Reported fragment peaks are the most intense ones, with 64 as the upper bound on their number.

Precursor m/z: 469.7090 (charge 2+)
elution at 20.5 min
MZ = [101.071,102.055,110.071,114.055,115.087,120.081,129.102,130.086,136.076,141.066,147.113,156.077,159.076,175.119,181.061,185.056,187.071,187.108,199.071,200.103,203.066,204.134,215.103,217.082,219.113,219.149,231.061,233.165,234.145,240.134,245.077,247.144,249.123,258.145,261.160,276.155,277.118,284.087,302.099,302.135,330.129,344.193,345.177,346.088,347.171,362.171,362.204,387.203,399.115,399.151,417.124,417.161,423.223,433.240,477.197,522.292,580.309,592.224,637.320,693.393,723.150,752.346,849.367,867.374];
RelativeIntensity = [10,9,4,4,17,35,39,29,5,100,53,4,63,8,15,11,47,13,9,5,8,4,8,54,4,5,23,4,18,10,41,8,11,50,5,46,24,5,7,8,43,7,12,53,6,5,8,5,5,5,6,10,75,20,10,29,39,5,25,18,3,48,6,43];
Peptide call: ADDDVFEK, probability 0.99
Modifications: none
Calculated mass: 937.4029 Da
Bond coverage: 7 of 7
Source protein: Eukaryotic translation initiation factor 4 gamma 3 (EIF4G3, O43432)
Neutral mass: 937.403 Da
Interpreted peaks: y3 (423.223) | a2 (159.076) | internal DDD (346.088) | y1 (147.113) | y2-H2O (258.145) | y6 (752.346) | b2 (187.071) | y2 (276.155) | y7 (867.374) | internal DDV (330.129) | y1-H2O (129.102) | F immonium (120.081) | y4 (522.292) | y1-NH3 (130.086) | y5 (637.320) | internal FE (277.118) | internal DD (231.061) | internal DV-CO (187.108) | internal FE-CO (249.123) | internal DDVF (477.197) | E immonium (102.055) | internal DV (215.103) | internal DD-CO (203.066) | internal VF (247.144) | b3 (302.099) | y7-H2O (849.367) | b4 (417.124) | internal VF-CO (219.149) | internal DVF (362.171) | b4-H2O (399.115) | b3-H2O (284.087)

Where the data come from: Species sampled: Homo sapiens. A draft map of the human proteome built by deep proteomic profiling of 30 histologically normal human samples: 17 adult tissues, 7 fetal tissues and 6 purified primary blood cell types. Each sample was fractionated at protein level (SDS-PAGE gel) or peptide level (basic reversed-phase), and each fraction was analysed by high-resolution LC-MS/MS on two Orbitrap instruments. Experimental condition: clinical group: histologically normal; time: adult; material: adrenal gland; extract: basic reversed-phase peptide fractionation; method: basic reversed-phase fractionation, LTQ Orbitrap Velos; fraction: 02. Enzyme used for proteolysis: trypsin. The method of fragmentation was HCD.